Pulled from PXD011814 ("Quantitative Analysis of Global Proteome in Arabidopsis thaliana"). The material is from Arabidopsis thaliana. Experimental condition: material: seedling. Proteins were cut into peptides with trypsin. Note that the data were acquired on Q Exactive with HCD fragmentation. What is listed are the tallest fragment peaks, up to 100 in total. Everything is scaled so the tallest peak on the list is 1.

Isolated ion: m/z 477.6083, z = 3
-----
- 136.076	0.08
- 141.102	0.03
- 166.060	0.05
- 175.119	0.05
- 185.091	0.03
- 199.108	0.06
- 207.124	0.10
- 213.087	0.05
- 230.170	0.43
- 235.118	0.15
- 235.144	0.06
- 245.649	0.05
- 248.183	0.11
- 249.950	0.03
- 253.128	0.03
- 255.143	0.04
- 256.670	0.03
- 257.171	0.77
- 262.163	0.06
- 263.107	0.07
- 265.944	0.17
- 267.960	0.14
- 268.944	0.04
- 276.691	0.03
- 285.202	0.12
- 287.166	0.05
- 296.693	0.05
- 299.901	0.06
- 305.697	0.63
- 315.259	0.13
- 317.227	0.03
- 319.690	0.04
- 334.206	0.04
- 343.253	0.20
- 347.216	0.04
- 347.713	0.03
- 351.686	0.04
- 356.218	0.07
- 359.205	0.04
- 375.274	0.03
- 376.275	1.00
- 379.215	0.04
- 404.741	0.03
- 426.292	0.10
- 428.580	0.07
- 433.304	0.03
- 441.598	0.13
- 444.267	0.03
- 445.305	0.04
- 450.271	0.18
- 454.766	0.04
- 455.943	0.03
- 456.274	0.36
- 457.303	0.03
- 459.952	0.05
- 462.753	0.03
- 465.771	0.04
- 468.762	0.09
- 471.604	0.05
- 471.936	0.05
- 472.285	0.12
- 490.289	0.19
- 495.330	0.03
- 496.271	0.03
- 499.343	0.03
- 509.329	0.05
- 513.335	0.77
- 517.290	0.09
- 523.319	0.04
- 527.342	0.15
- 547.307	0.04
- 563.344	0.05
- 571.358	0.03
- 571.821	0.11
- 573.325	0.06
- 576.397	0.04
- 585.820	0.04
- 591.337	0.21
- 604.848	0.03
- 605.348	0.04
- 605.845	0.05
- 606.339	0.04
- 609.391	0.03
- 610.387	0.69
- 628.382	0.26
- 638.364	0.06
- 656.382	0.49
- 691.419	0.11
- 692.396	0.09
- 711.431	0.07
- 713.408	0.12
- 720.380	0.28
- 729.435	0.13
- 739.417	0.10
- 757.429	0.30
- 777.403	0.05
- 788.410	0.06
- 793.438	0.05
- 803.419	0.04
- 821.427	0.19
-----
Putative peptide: [TMT6plex]-LM[Oxidation]TETPHK[TMT6plex], probability 99%
Formula: C57[13C]8H109N13[15N]2O18S; Theoretical neutral mass: 1429.8005 Da; Precursor mass error: +1.8 ppm; Share of listed intensity explained: 64%; Measured neutral mass: 1429.803 Da; Residues the ladder does not order: none
Explained peaks: y1 (376.28), y2^2 (257.17), y2 (513.34), y3 (610.39), y3^2 (305.70), b4-CH4SO (656.38), tag ion (230.17), parent-CH4SO^3 (456.27), b5-CH4SO (757.43), b4 (720.38), b3 (591.34), b1 (343.25), b2 (490.29), b5 (821.43), b3-CH4SO (527.34), internal-PH (235.12), a1 (315.26), internal-PH-CO (207.12), b2-CH4SO (426.29), y4 (711.43), y4^2 (356.22), b3-H2O (573.33), internal-TP (199.11), parent-NH3^3 (471.94), a5 (793.44), parent-H2O^3 (471.60), a3 (563.34), b5-H2O (803.42), y4-H2O^2 (347.22), y6-NH3^2 (462.75)